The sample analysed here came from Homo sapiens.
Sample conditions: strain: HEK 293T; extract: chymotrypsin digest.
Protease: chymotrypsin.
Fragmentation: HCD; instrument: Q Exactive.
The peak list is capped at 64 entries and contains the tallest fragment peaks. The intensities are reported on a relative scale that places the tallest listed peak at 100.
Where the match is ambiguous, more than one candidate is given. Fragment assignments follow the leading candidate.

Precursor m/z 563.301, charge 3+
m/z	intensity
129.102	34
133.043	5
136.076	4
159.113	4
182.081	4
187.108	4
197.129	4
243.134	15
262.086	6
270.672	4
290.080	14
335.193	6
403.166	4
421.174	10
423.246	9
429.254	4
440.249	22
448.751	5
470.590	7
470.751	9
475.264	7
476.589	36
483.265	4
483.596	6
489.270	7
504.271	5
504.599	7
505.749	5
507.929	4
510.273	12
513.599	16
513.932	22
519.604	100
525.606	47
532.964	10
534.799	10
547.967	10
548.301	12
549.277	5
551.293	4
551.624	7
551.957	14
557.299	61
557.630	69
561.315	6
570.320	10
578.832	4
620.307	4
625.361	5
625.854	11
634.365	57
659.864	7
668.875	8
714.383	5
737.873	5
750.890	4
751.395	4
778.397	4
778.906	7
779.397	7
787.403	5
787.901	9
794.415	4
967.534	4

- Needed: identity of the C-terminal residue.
  Leucine or isoleucine, written L/I.

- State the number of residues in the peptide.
  14 amino acid residues.

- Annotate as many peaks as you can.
  557.630: precursor-17^3 | 557.299: precursor-18^3 | 634.365: b11^2 | 243.134: y2-18 | 510.273: y9^2 | 625.854: b11-17^2 | 534.799: b9^2 | 570.320: b10^2 | 421.174: y3 | 470.751: b8^2 | 778.906: b13^2 | 335.193: b5^2 | 561.315: b10-18^2 | 549.277: y4 | 133.043: immonium C(cam) | 625.361: b11-18^2 | 714.383: b12^2 | 403.166: y3-18 | 794.415: b7-17 | 620.307: y5 | 270.672: b4^2

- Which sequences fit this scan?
  QRVREAAEKAKC[Carbamidomethyl]EL (confidence 99%)

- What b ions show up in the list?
  b4, b5, b8, b9, b10, b11, b12 and b13.

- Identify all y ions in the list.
  y3, y4, y5 and y9.

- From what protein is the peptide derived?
  Stress-70 protein, mitochondrial (HSPA9, P38646), residues 306 to 319.

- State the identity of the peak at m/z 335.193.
  The peak at m/z 335.193 belongs to b5^2, i.e. the first 5 residues (QRVRE), charge 2+.